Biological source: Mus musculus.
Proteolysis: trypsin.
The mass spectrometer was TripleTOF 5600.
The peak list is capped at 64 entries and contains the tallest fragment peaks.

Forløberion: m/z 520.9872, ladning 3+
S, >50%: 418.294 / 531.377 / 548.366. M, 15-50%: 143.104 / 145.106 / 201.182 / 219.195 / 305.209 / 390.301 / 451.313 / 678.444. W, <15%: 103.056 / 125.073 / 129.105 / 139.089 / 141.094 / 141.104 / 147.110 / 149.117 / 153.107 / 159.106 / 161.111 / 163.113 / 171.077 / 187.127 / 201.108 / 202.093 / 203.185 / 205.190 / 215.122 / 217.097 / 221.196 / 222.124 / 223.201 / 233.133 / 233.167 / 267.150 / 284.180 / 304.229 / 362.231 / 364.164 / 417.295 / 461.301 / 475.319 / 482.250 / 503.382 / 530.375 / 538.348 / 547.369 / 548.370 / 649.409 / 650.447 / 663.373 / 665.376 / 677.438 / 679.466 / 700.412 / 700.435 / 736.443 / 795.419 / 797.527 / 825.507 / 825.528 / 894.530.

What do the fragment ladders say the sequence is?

Precursor (3+) at m/z 520.9872: neutral mass 1559.940 Da.

y ladder, read from the C-terminal end, beginning with water plus a proton (19.018):
y1 451.313: +432.295 = K(+304.21)
y2 548.370: +97.057 = P
y3 649.409: +101.039 = T
y4 736.443: +87.034 = S
Beyond the last y ion, up to the whole peptide (MH+): 824.50 = an unassigned stretch

The b-ion series, read from the N-terminus, with a start of 1.007 (one proton):
b1 418.294: +417.287 = L/I with the terminal +304.21
b2 531.377: +113.083 = L/I
b3 678.444: +147.067 = F
b4 825.528: +147.084 = F

The peptide matched here is (+304.21)-ILFFSTPK(+304.21); its mass is calculated as 1559.954 Da. The ladders do not distinguish L from I.

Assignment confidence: very strong, 99%
Fragment assignments:
451.313 y(1)
548.370 y(2)
649.409 y(3)
736.443 y(4)
418.294 b(1)
531.377 b(2)
678.444 b(3)
825.528 b(4)
894.530 b(5)-H2O
390.301 a(1)
503.382 a(2)
650.447 a(3)
305.209 intact tag